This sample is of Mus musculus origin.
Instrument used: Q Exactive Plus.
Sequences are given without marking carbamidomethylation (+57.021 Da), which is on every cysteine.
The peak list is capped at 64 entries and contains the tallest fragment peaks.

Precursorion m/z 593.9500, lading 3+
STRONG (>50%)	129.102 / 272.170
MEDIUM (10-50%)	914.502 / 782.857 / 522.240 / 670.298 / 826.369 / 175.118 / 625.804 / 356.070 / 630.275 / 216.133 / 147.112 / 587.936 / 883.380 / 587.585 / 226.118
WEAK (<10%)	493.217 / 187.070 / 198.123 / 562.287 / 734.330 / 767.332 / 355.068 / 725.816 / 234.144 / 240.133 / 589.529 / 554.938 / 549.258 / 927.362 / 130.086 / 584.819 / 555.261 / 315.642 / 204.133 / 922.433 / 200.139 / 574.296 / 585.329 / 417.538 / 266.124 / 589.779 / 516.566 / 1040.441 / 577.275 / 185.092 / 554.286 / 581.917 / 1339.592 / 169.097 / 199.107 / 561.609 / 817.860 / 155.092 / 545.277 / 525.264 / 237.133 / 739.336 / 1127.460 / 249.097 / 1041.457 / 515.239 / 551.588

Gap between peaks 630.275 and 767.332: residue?
Measured gap 137.057 versus residue mass 137.059: a match to histidine (H).

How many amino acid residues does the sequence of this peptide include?
Residues: 15.

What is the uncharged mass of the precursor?
Computed: 1778.828 Da. Method: (m/z − 1.00728) × 3.

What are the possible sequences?
* KSPQGEILCHHCTGR (prob. 0.99)

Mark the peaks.
175.118: y1
493.217: y4
630.275: y5
315.642: y5 2+
767.332: y6
927.362: y7
1040.441: y8
577.275: y9 2+
1339.592: y11
670.298: y11 2+
734.330: y12 2+
782.857: y13 2+
522.240: y13 3+
826.369: y14 2+
216.133: b2
725.816: y12-NH3 2+
817.860: y14-NH3 2+
198.123: b2-H2O
199.107: b2-NH3
525.264: internal-PQGEI
1041.457: y8 iso1